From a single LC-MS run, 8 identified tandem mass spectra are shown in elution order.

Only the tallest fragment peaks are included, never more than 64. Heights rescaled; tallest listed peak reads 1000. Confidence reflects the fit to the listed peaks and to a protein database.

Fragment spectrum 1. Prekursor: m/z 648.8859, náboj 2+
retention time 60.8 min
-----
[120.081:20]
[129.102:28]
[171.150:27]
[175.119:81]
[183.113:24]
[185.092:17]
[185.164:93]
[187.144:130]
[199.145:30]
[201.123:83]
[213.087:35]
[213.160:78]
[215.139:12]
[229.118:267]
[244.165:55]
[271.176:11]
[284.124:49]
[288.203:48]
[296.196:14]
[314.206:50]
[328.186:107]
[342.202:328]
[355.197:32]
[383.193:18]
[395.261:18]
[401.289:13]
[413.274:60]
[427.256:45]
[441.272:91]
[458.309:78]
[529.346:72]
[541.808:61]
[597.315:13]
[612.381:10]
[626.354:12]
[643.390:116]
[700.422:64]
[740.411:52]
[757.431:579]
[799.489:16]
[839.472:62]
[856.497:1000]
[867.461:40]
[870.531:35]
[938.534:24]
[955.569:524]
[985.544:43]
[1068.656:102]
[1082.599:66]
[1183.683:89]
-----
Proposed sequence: IDIVVNNAGILR
Estimated probability: 0.99
Molecular formula: C57H101N17O17
Calculated mass: 1295.7561 Da
Explained intensity: 84%
Species: Sordaria macrospora
Explained peaks:
-----
[120.081:20] unknown
[129.102:28] unknown
[171.150:27] internal VV-CO
[175.119:81] y1+
[183.113:24] unknown
[185.092:17] unknown
[185.164:93] internal IV-CO
[187.144:130] unknown
[199.145:30] internal VV
[201.123:83] a2+
[213.087:35] unknown
[213.160:78] internal IV
[215.139:12] unknown
[229.118:267] b2+
[244.165:55] unknown
[271.176:11] y2-NH3+
[284.124:49] unknown
[288.203:48] y2+
[296.196:14] unknown
[314.206:50] a3+
[328.186:107] internal DIV
[342.202:328] b3+
[355.197:32] unknown
[383.193:18] unknown
[395.261:18] unknown
[401.289:13] y3+
[413.274:60] a4+
[427.256:45] internal DIVV
[441.272:91] b4+
[458.309:78] y4+
[529.346:72] y5+
[541.808:61] unknown
[597.315:13] unknown
[612.381:10] unknown
[626.354:12] y6-NH3+
[643.390:116] y6+
[700.422:64] unknown
[740.411:52] y7-NH3+
[757.431:579] y7+
[799.489:16] unknown
[839.472:62] b8+
[856.497:1000] y8+
[867.461:40] unknown
[870.531:35] unknown
[938.534:24] y9-NH3+
[955.569:524] y9+
[985.544:43] unknown
[1068.656:102] y10+
[1082.599:66] unknown
[1183.683:89] y11+
-----

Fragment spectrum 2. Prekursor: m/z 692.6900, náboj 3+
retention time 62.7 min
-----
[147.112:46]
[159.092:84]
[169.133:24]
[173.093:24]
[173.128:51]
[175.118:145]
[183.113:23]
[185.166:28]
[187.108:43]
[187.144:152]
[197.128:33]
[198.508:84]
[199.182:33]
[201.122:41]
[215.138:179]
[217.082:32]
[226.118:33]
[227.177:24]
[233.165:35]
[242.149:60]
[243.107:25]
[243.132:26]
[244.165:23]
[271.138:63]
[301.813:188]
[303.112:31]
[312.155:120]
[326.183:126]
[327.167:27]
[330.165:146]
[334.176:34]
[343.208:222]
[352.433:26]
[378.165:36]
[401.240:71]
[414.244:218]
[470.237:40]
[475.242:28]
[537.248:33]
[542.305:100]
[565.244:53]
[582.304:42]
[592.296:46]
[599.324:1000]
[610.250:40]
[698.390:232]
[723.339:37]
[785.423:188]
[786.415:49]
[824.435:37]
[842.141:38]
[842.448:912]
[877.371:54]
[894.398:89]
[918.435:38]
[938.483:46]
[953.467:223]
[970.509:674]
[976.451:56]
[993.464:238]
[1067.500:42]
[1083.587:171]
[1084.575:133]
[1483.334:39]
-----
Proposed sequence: ITDVYMGNVLQGSVGQAPAR
Estimated probability: 0.99
Molecular formula: C89H146N26O29S
Calculated mass: 2075.0470 Da
Explained intensity: 78%
Species: Sordaria macrospora
Explained peaks:
-----
[147.112:46] unknown
[159.092:84] unknown
[169.133:24] unknown
[173.093:24] unknown
[173.128:51] unknown
[175.118:145] y1+
[183.113:23] unknown
[185.166:28] unknown
[187.108:43] internal SV
[187.144:152] a2+
[197.128:33] b2-H2O+
[198.508:84] unknown
[199.182:33] unknown
[201.122:41] unknown
[215.138:179] b2+
[217.082:32] internal TD
[226.118:33] unknown
[227.177:24] unknown
[233.165:35] unknown
[242.149:60] internal LQ
[243.107:25] unknown
[243.132:26] unknown
[244.165:23] unknown
[271.138:63] internal GNV
[301.813:188] unknown
[303.112:31] internal MGN
[312.155:120] b3-H2O+
[326.183:126] y3-NH3+
[327.167:27] unknown
[330.165:146] b3+
[334.176:34] unknown
[343.208:222] y3+
[352.433:26] unknown
[378.165:36] internal DVY
[401.240:71] unknown
[414.244:218] y4+
[470.237:40] unknown
[475.242:28] unknown
[537.248:33] unknown
[542.305:100] y5+
[565.244:53] unknown
[582.304:42] y6-NH3+
[592.296:46] b5+
[599.324:1000] y6+
[610.250:40] unknown
[698.390:232] y7+
[723.339:37] b6+
[785.423:188] y8+
[786.415:49] unknown
[824.435:37] y9-H2O+
[842.141:38] unknown
[842.448:912] y9+
[877.371:54] b8-NH3+
[894.398:89] b8+
[918.435:38] unknown
[938.483:46] unknown
[953.467:223] y10-NH3+
[970.509:674] y10+
[976.451:56] unknown
[993.464:238] b9+
[1067.500:42] unknown
[1083.587:171] y11+
[1084.575:133] unknown
[1483.334:39] unknown
-----

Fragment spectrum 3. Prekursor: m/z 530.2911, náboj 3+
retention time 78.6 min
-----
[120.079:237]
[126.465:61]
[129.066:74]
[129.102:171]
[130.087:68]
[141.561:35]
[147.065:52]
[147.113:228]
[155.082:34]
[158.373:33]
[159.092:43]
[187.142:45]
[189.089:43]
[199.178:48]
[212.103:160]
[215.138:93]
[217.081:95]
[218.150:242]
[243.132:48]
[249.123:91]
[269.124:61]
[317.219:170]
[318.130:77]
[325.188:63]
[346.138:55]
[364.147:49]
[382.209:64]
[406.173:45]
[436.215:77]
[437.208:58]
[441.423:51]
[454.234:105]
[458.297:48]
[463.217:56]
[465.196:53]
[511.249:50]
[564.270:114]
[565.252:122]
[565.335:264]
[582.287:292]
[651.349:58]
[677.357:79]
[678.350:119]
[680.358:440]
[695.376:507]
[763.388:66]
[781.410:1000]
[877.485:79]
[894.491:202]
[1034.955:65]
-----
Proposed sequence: AGPNLEILTDTFVAK
Estimated probability: 0.99
Molecular formula: C72H117N17O23
Calculated mass: 1587.8508 Da
Explained intensity: 82%
Species: Sordaria macrospora
Explained peaks:
-----
[120.079:237] immonium F
[126.465:61] unknown
[129.066:74] b2+
[129.102:171] y1-H2O+
[130.087:68] y1-NH3+
[141.561:35] unknown
[147.065:52] unknown
[147.113:228] y1+
[155.082:34] internal GP
[158.373:33] unknown
[159.092:43] unknown
[187.142:45] unknown
[189.089:43] internal TD-CO
[199.178:48] unknown
[212.103:160] internal PN
[215.138:93] internal LT
[217.081:95] internal TD
[218.150:242] y2+
[243.132:48] internal LE
[249.123:91] internal TF
[269.124:61] internal GPN
[317.219:170] y3+
[318.130:77] internal TDT
[325.188:63] internal PNL
[346.138:55] internal DTF-H2O
[364.147:49] internal DTF
[382.209:64] internal GPNL
[406.173:45] unknown
[436.215:77] b5-NH3+
[437.208:58] unknown
[441.423:51] unknown
[454.234:105] unknown
[458.297:48] unknown
[463.217:56] internal DTFV
[465.196:53] internal TDTF
[511.249:50] unknown
[564.270:114] unknown
[565.252:122] unknown
[565.335:264] y5+
[582.287:292] b6+
[651.349:58] unknown
[677.357:79] b7-H2O+
[678.350:119] b7-NH3+
[680.358:440] y6+
[695.376:507] b7+
[763.388:66] unknown
[781.410:1000] y7+
[877.485:79] unknown
[894.491:202] y8+
[1034.955:65] unknown
-----

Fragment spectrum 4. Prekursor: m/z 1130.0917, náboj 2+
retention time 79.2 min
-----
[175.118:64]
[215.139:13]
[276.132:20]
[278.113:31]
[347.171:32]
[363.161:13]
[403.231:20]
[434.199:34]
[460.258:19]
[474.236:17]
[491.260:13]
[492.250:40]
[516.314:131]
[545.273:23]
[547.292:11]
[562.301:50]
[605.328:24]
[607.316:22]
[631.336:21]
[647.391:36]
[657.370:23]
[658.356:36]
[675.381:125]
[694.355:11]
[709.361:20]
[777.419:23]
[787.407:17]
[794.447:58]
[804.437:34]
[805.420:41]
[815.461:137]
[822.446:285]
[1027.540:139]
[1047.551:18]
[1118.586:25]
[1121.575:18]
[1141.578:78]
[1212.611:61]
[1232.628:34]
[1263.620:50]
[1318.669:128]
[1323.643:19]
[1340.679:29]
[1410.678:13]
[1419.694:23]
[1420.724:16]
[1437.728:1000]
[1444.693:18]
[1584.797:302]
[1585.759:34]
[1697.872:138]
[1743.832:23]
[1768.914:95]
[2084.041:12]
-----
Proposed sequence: KSFQALFPQANPDALDLLDR
Estimated probability: 0.99
Molecular formula: C102H159N27O31
Calculated mass: 2258.1695 Da
Explained intensity: 85%
Species: Sordaria macrospora
Explained peaks:
-----
[175.118:64] y1+
[215.139:13] unknown
[276.132:20] internal FQ
[278.113:31] unknown
[347.171:32] internal FQA
[363.161:13] unknown
[403.231:20] y3+
[434.199:34] internal SFQA
[460.258:19] unknown
[474.236:17] b4-NH3+
[491.260:13] b4+
[492.250:40] unknown
[516.314:131] y4+
[545.273:23] b5-NH3+
[547.292:11] unknown
[562.301:50] b5+
[605.328:24] unknown
[607.316:22] unknown
[631.336:21] y5+
[647.391:36] unknown
[657.370:23] b6-H2O+
[658.356:36] b6-NH3+
[675.381:125] b6+
[694.355:11] unknown
[709.361:20] unknown
[777.419:23] unknown
[787.407:17] unknown
[794.447:58] a7+
[804.437:34] b7-H2O+
[805.420:41] b7-NH3+
[815.461:137] y7+
[822.446:285] b7+
[1027.540:139] y9+
[1047.551:18] b9+
[1118.586:25] b10+
[1121.575:18] precursor-NH3++
[1141.578:78] y10+
[1212.611:61] y11+
[1232.628:34] b11+
[1263.620:50] unknown
[1318.669:128] unknown
[1323.643:19] y12-NH3+
[1340.679:29] y12+
[1410.678:13] unknown
[1419.694:23] y13-H2O+
[1420.724:16] y13-NH3+
[1437.728:1000] y13+
[1444.693:18] unknown
[1584.797:302] y14+
[1585.759:34] unknown
[1697.872:138] y15+
[1743.832:23] unknown
[1768.914:95] y16+
[2084.041:12] unknown
-----

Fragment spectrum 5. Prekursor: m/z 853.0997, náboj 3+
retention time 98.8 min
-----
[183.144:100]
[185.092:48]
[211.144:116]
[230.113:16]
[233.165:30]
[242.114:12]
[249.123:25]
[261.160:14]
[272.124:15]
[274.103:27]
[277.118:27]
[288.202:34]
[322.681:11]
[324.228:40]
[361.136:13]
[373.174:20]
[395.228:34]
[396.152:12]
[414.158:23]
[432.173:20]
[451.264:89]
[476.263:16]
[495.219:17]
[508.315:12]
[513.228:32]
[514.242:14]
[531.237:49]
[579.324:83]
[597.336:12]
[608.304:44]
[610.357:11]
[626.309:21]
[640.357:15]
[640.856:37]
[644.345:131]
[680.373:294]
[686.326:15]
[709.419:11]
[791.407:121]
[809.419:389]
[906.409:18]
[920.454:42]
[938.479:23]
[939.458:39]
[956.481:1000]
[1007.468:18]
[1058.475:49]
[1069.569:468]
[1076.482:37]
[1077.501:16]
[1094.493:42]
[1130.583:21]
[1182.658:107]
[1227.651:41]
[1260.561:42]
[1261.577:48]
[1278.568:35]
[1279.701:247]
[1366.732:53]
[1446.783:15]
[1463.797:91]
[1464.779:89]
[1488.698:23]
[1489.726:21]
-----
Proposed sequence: ASTGDVLFDTSPSPLIFETQYLR
Estimated probability: 0.99
Molecular formula: C116H177N27O38
Calculated mass: 2556.2748 Da
Explained intensity: 84%
Species: Sordaria macrospora
Explained peaks:
-----
[183.144:100] unknown
[185.092:48] internal SP
[211.144:116] internal PL
[230.113:16] internal TQ
[233.165:30] internal LF-CO
[242.114:12] b3-H2O+
[249.123:25] internal FE-CO
[261.160:14] internal LF
[272.124:15] internal GDV
[274.103:27] internal TGD
[277.118:27] internal FE
[288.202:34] y2+
[322.681:11] unknown
[324.228:40] internal PLI
[361.136:13] internal STGD
[373.174:20] internal TGDV
[395.228:34] internal PSPL
[396.152:12] unknown
[414.158:23] b5-H2O+
[432.173:20] b5+
[451.264:89] y3+
[476.263:16] unknown
[495.219:17] unknown
[508.315:12] internal PSPLI
[513.228:32] b6-H2O+
[514.242:14] unknown
[531.237:49] b6+
[579.324:83] y4+
[597.336:12] unknown
[608.304:44] unknown
[610.357:11] unknown
[626.309:21] b7-H2O+
[640.357:15] y10++
[640.856:37] unknown
[644.345:131] unknown
[680.373:294] y5+
[686.326:15] unknown
[709.419:11] unknown
[791.407:121] b8+
[809.419:389] y6+
[906.409:18] b9+
[920.454:42] unknown
[938.479:23] y7-H2O+
[939.458:39] y7-NH3+
[956.481:1000] y7+
[1007.468:18] b10+
[1058.475:49] unknown
[1069.569:468] y8+
[1076.482:37] b11-H2O+
[1077.501:16] unknown
[1094.493:42] b11+
[1130.583:21] unknown
[1182.658:107] y9+
[1227.651:41] unknown
[1260.561:42] b13-H2O+
[1261.577:48] unknown
[1278.568:35] b13+
[1279.701:247] y10+
[1366.732:53] y11+
[1446.783:15] y12-NH3+
[1463.797:91] y12+
[1464.779:89] unknown
[1488.698:23] b15+
[1489.726:21] unknown
-----

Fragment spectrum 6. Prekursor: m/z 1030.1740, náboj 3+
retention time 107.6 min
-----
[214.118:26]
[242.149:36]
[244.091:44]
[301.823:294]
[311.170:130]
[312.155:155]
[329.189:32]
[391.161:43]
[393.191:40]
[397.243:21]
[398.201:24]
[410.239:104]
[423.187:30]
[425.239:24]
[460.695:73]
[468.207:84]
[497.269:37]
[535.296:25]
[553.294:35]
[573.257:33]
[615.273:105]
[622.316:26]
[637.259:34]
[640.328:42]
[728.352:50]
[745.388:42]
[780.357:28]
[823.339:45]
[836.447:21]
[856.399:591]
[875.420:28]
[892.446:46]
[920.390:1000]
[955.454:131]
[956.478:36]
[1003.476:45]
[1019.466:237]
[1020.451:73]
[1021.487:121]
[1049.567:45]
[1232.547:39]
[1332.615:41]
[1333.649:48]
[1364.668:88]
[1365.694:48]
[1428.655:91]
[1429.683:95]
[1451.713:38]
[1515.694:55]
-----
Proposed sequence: QIGGEFLFEPVDIQSPVNVVPWEDM(ox)AR
Estimated probability: 0.90
Molecular formula: C140H210N34O43S
Calculated mass: 3087.5012 Da
Explained intensity: 61%
Species: Sordaria macrospora
Explained peaks:
-----
[214.118:26] internal VN
[242.149:36] b2+
[244.091:44] internal GGE
[301.823:294] unknown
[311.170:130] internal PVN
[312.155:155] internal PVD
[329.189:32] unknown
[391.161:43] internal GGEF
[393.191:40] y3+
[397.243:21] unknown
[398.201:24] internal SPVN
[410.239:104] internal PVNV
[423.187:30] unknown
[425.239:24] internal PVDI
[460.695:73] y7++
[468.207:84] b5-NH3+
[497.269:37] unknown
[535.296:25] unknown
[553.294:35] internal PVDIQ
[573.257:33] y5-CH4SO+
[615.273:105] b6-NH3+
[622.316:26] unknown
[637.259:34] y5+
[640.328:42] internal PVDIQS
[728.352:50] b7-NH3+
[745.388:42] b7+
[780.357:28] unknown
[823.339:45] y6+
[836.447:21] unknown
[856.399:591] unknown
[875.420:28] b8-NH3+
[892.446:46] b8+
[920.390:1000] y7+
[955.454:131] y8-CH4SO+
[956.478:36] unknown
[1003.476:45] b9-H2O+
[1019.466:237] y8+
[1020.451:73] unknown
[1021.487:121] b9+
[1049.567:45] unknown
[1232.547:39] unknown
[1332.615:41] unknown
[1333.649:48] unknown
[1364.668:88] unknown
[1365.694:48] unknown
[1428.655:91] unknown
[1429.683:95] unknown
[1451.713:38] unknown
[1515.694:55] unknown
-----

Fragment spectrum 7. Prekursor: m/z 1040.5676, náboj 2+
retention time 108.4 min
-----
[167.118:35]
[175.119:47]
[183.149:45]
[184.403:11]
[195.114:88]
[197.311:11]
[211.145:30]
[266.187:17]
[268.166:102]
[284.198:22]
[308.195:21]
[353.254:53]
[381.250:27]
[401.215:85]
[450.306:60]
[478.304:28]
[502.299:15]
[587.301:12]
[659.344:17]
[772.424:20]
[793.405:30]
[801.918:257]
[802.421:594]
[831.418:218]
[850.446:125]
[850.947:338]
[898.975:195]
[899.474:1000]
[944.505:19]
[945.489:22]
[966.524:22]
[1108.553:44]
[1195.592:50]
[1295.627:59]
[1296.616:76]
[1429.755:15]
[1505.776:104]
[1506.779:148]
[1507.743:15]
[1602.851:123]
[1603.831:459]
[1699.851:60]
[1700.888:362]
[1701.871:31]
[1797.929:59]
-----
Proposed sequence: LGLPPPPITSYIPFWPER
Estimated probability: 0.99
Molecular formula: C103H150N22O24
Calculated mass: 2079.1193 Da
Explained intensity: 35%
Species: Sordaria macrospora
Explained peaks:
-----
[167.118:35] unknown
[175.119:47] y1+
[183.149:45] unknown
[184.403:11] unknown
[195.114:88] unknown
[197.311:11] unknown
[211.145:30] unknown
[266.187:17] b3-H2O+
[268.166:102] internal GLP
[284.198:22] b3+
[308.195:21] internal LPP
[353.254:53] a4+
[381.250:27] b4+
[401.215:85] y3+
[450.306:60] a5+
[478.304:28] b5+
[502.299:15] internal PPPPI
[587.301:12] y4+
[659.344:17] internal PPITSY
[772.424:20] unknown
[793.405:30] y13-NH3++
[801.918:257] y13++
[802.421:594] unknown
[831.418:218] y6+
[850.446:125] y14++
[850.947:338] unknown
[898.975:195] y15++
[899.474:1000] unknown
[944.505:19] y7+
[945.489:22] unknown
[966.524:22] unknown
[1108.553:44] unknown
[1195.592:50] unknown
[1295.627:59] y10+
[1296.616:76] unknown
[1429.755:15] unknown
[1505.776:104] y12+
[1506.779:148] y12+ 13C
[1507.743:15] unknown
[1602.851:123] y13+
[1603.831:459] unknown
[1699.851:60] unknown
[1700.888:362] unknown
[1701.871:31] unknown
[1797.929:59] unknown
-----

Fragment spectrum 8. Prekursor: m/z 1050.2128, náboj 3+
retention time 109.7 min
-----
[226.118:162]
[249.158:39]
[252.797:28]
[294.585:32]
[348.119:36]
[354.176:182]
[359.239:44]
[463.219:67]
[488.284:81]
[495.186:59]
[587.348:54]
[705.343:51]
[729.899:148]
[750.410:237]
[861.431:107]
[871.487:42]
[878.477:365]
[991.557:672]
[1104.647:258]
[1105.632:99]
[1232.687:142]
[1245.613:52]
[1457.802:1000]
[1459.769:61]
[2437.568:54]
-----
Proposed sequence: LYDALEGVQSELGTSQPQQIIQYVEALR
Estimated probability: 0.90
Molecular formula: C139H222N36O47
Calculated mass: 3147.6088 Da
Explained intensity: 85%
Species: Sordaria macrospora
Explained peaks:
-----
[226.118:162] internal QP
[249.158:39] a2+
[252.797:28] unknown
[294.585:32] unknown
[348.119:36] unknown
[354.176:182] internal QPQ
[359.239:44] y3+
[463.219:67] b4+
[488.284:81] y4+
[495.186:59] unknown
[587.348:54] y5+
[705.343:51] b6+
[729.899:148] unknown
[750.410:237] y6+
[861.431:107] b8+
[871.487:42] unknown
[878.477:365] y7+
[991.557:672] y8+
[1104.647:258] y9+
[1105.632:99] unknown
[1232.687:142] y10+
[1245.613:52] unknown
[1457.802:1000] y12+
[1459.769:61] unknown
[2437.568:54] unknown
-----

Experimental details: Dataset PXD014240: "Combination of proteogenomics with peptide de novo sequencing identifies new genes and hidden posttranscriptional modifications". The biological material was derived from Sordaria macrospora. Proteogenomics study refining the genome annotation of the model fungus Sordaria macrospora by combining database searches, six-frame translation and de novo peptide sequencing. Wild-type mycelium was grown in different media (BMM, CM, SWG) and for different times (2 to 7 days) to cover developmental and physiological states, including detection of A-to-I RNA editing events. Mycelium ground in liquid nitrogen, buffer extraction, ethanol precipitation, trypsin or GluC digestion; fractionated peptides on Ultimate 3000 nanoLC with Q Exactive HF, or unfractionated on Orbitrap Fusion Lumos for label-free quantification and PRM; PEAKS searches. Recorded for this sample: strain: R19027 (wild type); genotype: wild type; genome: PRJNA391581; material: mycelium; time: 7 days; medium: BMM liquid medium; method: trypsin digestion, pH 8. Cleavage enzyme: trypsin.